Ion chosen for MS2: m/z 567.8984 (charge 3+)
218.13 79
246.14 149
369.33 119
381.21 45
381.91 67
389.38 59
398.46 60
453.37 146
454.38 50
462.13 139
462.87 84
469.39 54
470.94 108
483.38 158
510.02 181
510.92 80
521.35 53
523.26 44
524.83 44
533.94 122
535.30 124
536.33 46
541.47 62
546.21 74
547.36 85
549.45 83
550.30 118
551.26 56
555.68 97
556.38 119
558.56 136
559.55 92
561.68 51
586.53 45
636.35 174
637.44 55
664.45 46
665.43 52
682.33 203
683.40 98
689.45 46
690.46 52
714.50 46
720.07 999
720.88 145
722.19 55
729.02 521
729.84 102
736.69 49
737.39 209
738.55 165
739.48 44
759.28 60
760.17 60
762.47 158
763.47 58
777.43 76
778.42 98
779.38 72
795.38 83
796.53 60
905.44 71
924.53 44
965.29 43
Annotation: y3 +C[Carbamidomethyl]WR at 521.35 | y4 +D at 636.35 | y5 +T at 737.39 | y5^2 at 369.33 | y6^2 +W at 462.13 | y8^2 +TG at 541.47 | y11^2 +PDY at 729.02 | b2 +NM at 246.14 | b8^2 at 483.38 | b9^2 +T at 533.94 | y6-18^2 at 453.37 | y11-18^2 at 720.07 | a2 at 218.13 | y4+i at 637.44
Candidate sequences: {"NMPDYTGWTDC[Carbamidomethyl]WR": 0.99}
Modified residues: carbamidomethylation on C11 | Calculated monoisotopic mass: 1700.6712 Da | Precursor error: +1.3 ppm | Bond coverage: 6 of 12

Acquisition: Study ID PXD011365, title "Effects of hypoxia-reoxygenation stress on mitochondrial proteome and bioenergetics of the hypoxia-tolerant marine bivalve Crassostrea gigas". Sample species: Magallana gigas. Conditions of this sample: material: gill mitochondria; extract: phosphoprotein-enriched mitochondrial proteins. Protein digestion was performed with trypsin. MS2 resolution: low (0.5 m/z tolerance).